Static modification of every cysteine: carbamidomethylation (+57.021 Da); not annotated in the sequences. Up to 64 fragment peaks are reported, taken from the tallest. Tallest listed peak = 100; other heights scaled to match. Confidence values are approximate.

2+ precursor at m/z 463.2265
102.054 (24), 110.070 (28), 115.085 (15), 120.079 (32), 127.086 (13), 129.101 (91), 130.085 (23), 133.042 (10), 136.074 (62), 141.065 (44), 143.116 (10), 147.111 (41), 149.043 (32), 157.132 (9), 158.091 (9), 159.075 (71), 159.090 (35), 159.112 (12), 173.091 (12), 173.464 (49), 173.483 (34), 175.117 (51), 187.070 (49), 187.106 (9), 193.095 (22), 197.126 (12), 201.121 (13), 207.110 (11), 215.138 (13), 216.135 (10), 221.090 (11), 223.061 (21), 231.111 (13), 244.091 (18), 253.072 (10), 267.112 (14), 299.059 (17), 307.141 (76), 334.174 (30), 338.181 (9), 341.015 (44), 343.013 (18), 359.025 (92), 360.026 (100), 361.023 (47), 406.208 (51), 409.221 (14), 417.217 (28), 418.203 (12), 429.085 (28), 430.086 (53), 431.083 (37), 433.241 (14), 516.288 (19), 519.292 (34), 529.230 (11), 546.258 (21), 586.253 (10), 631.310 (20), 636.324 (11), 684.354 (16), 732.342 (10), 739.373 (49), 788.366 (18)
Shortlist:
1. GEGYIVCK: secure
PTMs: only the fixed ones
Ions assigned:
102.05: E immonium
129.10: y1-H2O
130.09: y1-NH3
133.04: C(cam) immonium
136.07: Y immonium
147.11: y1
159.08: a2
187.07: b2
244.09: b3
307.14: y2
334.17: internal GYI
406.21: y3
433.24: internal GYIV
519.29: y4
739.37: y6

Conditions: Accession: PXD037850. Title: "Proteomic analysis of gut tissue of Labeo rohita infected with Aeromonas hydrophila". Sample source (organism): Labeo rohita. Sample details: material: intestine tissue; treatment: vehicle (PBS injection); time: 48 hours post infection. Cleavage enzyme: trypsin. Tandem mass spectra were obtained on Orbitrap Fusion by means of HCD fragmentation.